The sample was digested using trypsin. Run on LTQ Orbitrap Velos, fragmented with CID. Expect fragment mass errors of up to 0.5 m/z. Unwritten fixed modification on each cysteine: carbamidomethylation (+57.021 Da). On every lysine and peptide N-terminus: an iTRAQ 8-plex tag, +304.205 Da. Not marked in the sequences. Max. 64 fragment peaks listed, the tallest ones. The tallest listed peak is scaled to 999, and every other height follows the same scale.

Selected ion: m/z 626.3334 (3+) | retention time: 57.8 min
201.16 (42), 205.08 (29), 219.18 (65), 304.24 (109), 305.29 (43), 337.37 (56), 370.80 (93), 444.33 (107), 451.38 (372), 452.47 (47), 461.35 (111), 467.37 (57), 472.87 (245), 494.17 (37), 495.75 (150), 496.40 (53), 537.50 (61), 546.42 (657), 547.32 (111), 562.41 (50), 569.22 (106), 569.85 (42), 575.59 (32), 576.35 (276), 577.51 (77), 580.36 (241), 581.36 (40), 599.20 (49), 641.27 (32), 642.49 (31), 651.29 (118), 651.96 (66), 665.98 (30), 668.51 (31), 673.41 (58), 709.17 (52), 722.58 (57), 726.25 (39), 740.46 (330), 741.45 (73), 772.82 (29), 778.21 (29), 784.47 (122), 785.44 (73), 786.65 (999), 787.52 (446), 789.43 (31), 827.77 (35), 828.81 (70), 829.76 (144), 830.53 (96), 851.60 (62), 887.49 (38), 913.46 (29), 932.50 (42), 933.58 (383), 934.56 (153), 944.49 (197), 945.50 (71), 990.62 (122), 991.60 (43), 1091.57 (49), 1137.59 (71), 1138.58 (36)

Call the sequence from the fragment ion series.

The neutral mass calculated from the precursor m/z 626.3334 and charge 3+ is 1875.978 Da.

y ions in order from the C-terminus, measured from water plus a proton (19.018):
y1 451.38: +432.36 = K(+304.21)
y2 580.36: +128.98 = E
y3 740.46: +160.10 = C(+57.02)
y4 887.49: +147.03 = tentatively F, or M(+15.99)
y5 944.49: +57.00 = G
y6 1091.57: +147.08 = F
Beyond the last y ion, up to the whole peptide (MH+): 785.42 = a gap that this step does not resolve

The b ladder begins at 1.007 (a proton) and is read from the N-terminus:
b? 461.35: +460.34 = perhaps R, or G + V, after taking off the terminal +304.21 (order unknown)
b? 576.35: +115.00 = D
b? 673.41: +97.06 = P
b? 786.65: +113.24 = L/I
b? 933.58: +146.93 = F
b? 990.62: +57.04 = G
b? 1137.59: +146.97 = tentatively F, or M(+15.99)
Delta (MH+ - H2O - last b): 721.39 = a gap that this step does not resolve

So far the sequence reads (460.34 Da)DPLFG(146.97 Da)CEK, with masses in place of the unread parts. L stands for leucine or isoleucine, which have the same mass.

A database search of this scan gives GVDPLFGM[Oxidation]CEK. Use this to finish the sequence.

The gap of 460.34 is [iTRAQ8plex]-GV, calculated 460.295.
The gap of 146.97 is M[Oxidation], calculated 147.035.
Whole peptide: calculated 1875.968 Da, measured 1875.978.

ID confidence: 0.90
Marked peaks: y1 +K = 451.38; y2 +E = 580.36; y3 +C = 740.46; y3²⁺ = 370.80; y4 +M[Oxidation] = 887.49; y5 +G = 944.49; y5²⁺ = 472.87; y6 +F = 1091.57; y6²⁺ = 546.42; y8²⁺ +PL = 651.29; b2 +GV = 461.35; b3 +D = 576.35; b4 +P = 673.41; b5 +L = 786.65; b6 +F = 933.58; b6²⁺ = 467.37; b7 +G = 990.62; b7²⁺ = 495.75; b8 +M[Oxidation] = 1137.59; b8²⁺ = 569.22; y2-H2O = 562.41; y4²⁺ or b2-NH3 = 444.33; y1 isotope = 452.47; b3 isotope = 577.51; y2 isotope = 581.36; y3 isotope = 741.45; b5 isotope = 787.52; b6 isotope = 934.56; y5 isotope = 945.50; b7 isotope = 991.60; b8 isotope = 1138.58